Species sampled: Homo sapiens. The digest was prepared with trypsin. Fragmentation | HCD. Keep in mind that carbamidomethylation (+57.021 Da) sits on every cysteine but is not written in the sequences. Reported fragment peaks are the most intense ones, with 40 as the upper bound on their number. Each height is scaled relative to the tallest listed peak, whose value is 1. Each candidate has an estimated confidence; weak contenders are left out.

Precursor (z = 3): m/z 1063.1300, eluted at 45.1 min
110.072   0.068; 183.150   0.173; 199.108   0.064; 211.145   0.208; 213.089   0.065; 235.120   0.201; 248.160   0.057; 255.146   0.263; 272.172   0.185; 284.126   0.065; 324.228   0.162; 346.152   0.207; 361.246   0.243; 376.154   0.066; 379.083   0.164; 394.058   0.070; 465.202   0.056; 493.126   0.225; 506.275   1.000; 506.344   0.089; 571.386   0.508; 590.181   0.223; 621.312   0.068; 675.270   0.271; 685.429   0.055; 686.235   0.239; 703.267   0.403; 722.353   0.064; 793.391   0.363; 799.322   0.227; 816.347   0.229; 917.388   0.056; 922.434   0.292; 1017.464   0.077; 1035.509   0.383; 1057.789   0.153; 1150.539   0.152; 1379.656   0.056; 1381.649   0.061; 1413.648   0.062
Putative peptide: HPEGVNDQM(ox)EERPICTQDLEATDSFPR (prob. 90%)
Modified residues: oxidation on M9 | Chemical formula: C131H203N39O50S2 | Monoisotopic mass: 3186.3982 Da | Error: -9.4 ppm | Bonds covered: 11 of 26 | Source protein: Melanoma-associated antigen B10 (MAGEB10, Q96LZ2) | Species: Homo sapiens | Neutral mass: 3186.368 Da | Residues the ladder does not order: E3-C15, T16-Q17, S24-F25, P26-R27
Marked peaks: 272.172 is y2 +PR; 506.275 is y4 +SF; 621.312 is y5 +D; 722.353 is y6 +T; 793.391 is y7 +A; 922.434 is y8 +E; 1035.509 is y9 +L; 1150.539 is y10 +D; 1379.656 is y12 +TQ; 1017.464 is y26+++; 235.120 is b2 +HP; 255.146 is y2-NH3; 346.152 is b3-H2O; 183.150 is int PI-CO; 211.145 is int PI; 284.126 is int PEG; 110.072 is imm. H